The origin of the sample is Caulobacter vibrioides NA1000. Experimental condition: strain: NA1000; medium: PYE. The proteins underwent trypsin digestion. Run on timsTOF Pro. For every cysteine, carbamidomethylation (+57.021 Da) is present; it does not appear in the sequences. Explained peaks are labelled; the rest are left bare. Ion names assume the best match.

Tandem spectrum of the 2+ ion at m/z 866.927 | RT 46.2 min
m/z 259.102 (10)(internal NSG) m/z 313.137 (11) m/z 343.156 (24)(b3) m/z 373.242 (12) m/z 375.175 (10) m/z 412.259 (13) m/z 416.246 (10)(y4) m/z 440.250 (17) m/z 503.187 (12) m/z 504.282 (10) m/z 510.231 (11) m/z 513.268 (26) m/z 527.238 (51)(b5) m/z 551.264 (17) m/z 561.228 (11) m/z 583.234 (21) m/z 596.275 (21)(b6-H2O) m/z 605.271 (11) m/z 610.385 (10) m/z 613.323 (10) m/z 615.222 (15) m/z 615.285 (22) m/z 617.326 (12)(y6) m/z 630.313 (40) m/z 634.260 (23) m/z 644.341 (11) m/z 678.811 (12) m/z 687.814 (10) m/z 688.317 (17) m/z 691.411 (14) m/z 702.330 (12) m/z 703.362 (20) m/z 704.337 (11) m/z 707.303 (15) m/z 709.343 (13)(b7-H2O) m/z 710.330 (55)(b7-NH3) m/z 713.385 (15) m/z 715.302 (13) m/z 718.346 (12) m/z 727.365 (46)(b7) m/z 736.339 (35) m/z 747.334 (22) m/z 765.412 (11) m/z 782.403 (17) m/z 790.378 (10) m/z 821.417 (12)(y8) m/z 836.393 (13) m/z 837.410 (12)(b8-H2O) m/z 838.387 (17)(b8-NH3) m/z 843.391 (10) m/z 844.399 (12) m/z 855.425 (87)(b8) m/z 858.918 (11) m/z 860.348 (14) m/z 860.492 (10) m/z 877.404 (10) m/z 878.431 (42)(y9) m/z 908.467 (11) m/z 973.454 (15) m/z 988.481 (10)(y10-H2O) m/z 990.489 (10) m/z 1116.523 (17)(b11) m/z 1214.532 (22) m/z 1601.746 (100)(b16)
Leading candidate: LNDPSSIQGGFNSGNLL
Certainty: 99%
PTMs: none
Monoisotopic mass: 1731.8428 Da
Bonds covered: 8 of 16
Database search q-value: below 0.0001
Source protein: Vitamin B12 receptor (CCNA_01826, A0A0H3C7I0)
Measured neutral mass: 1731.839 Da
Termini: one end was not made by the enzyme
Order taken from the database: L1-D3, P4-S5, S6-I7, G10-F11, N12-S13, G14-L16